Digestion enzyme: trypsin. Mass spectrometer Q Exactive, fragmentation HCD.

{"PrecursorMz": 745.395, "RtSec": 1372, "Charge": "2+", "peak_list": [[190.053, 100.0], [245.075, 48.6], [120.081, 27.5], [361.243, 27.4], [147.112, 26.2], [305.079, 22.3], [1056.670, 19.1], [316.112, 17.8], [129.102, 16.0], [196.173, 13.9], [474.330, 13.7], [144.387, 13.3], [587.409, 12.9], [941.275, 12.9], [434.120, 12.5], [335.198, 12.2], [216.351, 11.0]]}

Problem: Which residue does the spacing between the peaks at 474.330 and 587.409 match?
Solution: The gap amounts to 113.079; the matching residue is leucine or isoleucine (L/I) at residue mass 113.084.

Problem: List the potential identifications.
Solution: [Acetyl]-M[Oxidation]DEADGIILITLK
Estimated probability: 99%

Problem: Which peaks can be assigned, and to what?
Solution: y1-H2O = 129.102, y1 = 147.112, b1 = 190.053, int(DE) = 245.075, b2 = 305.079, int(DEA) = 316.112, y3 = 361.243, b3 = 434.120, y4 = 474.330, y5 = 587.409, y10 = 1056.670

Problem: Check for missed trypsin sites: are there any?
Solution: The peptide contains none.

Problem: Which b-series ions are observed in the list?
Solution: b1, b2 and b3.